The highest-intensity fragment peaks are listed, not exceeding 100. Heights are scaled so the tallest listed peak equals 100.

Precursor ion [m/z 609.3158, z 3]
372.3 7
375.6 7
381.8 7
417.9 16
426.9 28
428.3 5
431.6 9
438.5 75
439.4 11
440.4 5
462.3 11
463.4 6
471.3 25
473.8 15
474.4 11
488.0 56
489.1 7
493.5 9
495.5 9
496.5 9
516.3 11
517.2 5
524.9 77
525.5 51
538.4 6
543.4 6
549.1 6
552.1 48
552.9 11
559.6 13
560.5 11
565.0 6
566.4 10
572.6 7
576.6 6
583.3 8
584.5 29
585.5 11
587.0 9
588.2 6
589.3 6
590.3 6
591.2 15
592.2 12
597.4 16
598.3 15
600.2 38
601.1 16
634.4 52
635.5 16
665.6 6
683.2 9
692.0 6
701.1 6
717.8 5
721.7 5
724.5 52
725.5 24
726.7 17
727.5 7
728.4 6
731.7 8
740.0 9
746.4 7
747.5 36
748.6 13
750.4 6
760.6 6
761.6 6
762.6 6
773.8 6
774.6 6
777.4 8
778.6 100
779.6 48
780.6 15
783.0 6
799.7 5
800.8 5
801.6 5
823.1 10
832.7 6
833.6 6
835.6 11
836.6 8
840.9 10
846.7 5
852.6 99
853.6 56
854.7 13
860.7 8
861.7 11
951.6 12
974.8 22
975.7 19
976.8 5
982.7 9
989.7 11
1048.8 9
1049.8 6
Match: LLEHGDIPVQDFSIDK 0.99
Theoretical neutral mass: 1824.9258 Da | Matched intensity: 44% | Bond coverage: 7 of 15 | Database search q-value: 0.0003 | Stretches of unproven order: L1-H4, G5-D6, D11-F12, S13-K16
Explained peaks:
b7+ 778.6
y7+ 852.6
y9++ 524.9
b8++ 438.5
b9++ 488.0
y7+ 13C 853.6
y6+ 724.5
b7+ 13C 779.6
b10++ 552.1
y6+ 13C 725.5
b9+ 974.8
y8+ 951.6
y4+ 462.3
y9+ 1048.8
b12++ 683.2
b4+ 493.5
b6+ 665.6
b7-H2O+ 760.6
y9+ 13C 1049.8

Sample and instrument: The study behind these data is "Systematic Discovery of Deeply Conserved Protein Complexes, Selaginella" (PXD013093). The sample comes from Selaginella moellendorffii. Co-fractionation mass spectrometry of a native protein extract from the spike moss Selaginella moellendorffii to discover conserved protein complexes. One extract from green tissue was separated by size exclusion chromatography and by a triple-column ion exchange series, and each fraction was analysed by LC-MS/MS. The sample: run type: fraction series; material: green tissue; extract: native protein extract, size exclusion chromatography; fraction: SEC fraction 26. Protease for the digest: trypsin. Data were collected on Orbitrap Fusion Lumos. Fragment masses are of low resolution, good to about 0.5 m/z.